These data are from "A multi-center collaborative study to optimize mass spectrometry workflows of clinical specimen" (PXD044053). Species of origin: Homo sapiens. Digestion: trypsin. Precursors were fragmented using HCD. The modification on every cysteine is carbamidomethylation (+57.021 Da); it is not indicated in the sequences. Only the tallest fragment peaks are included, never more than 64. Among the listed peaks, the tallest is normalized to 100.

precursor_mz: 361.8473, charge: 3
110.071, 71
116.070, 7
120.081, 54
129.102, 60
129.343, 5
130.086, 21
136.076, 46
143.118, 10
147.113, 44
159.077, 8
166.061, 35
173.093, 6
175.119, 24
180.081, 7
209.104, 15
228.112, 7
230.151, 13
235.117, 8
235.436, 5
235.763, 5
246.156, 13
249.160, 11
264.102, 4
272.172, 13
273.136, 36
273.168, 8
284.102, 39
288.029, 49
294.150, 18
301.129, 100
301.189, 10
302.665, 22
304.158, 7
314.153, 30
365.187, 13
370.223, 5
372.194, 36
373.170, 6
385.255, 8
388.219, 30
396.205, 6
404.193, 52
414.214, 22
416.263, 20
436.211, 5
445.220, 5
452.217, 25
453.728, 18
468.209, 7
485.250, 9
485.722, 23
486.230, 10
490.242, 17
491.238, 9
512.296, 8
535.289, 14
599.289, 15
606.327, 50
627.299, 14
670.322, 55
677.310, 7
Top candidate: LYHAFSAM[+15.9949]K
Confidence: 0.99
Mods: oxidation on M8; Formula: C50H74N12O13S; Calculated monoisotopic mass: 1082.5219 Da; Precursor mass error: -1.7 ppm; Share of listed intensity explained: 55%; Cleavages seen: 8 of 8; Residues the ladder does not order: none
Marked peaks: 147.113: y1 +K, 294.150: y2 +M[+15.9949], 365.187: y3 +A, 452.217: y4 +S, 599.289: y5 +F, 670.322: y6 +A, 404.193: y7(2+) +H, 485.722: y8(2+) +Y, 414.214: b3 +LYH, 485.250: b4 +A, 129.102: y1-H2O, 130.086: y1-NH3, 230.151: y2-CH4SO, 301.189: y3-CH4SO, 388.219: y4-CH4SO, 535.289: y5-CH4SO, 606.327: y6-CH4SO, 372.194: y7-CH4SO(2+), 453.728: y8-CH4SO(2+), 396.205: b3-H2O, 249.160: a2, 110.071: immonium H, 120.081: immonium F, 136.076: immonium Y